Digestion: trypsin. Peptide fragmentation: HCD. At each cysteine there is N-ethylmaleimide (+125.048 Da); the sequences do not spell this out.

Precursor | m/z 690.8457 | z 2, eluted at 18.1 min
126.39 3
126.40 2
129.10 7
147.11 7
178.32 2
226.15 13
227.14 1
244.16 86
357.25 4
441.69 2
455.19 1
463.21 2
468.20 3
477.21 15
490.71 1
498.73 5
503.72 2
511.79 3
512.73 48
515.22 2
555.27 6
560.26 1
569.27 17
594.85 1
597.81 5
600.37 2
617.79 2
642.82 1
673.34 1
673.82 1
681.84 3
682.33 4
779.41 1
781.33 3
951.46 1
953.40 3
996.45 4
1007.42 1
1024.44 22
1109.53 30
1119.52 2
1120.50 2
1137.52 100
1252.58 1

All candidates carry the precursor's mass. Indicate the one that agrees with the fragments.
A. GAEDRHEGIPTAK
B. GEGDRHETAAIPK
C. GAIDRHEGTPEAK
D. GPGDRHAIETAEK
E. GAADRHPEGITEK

GEGDRHETAAIPK, option B.

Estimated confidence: 0.99
Explained peaks:
- 129.10: y1-H2O+
- 147.11: y1+
- 226.15: y2-H2O+
- 227.14: y2-NH3+
- 244.16: y2+
- 357.25: y3+
- 441.69: b8++
- 468.20: b9-H2O++
- 477.21: b9++
- 503.72: b10-H2O++
- 511.79: y9++
- 512.73: b10++
- 515.22: b5+
- 560.26: b11-H2O++
- 569.27: b11++
- 597.81: y11++
- 600.37: y6+
- 617.79: b12++
- 681.84: precursor-H2O++
- 682.33: precursor-NH3++
- 781.33: b7+
- 953.40: b9+
- 996.45: a10+
- 1007.42: b10-NH3+
- 1024.44: b10+
- 1109.53: a11+
- 1119.52: b11-H2O+
- 1120.50: b11-NH3+
- 1137.52: b11+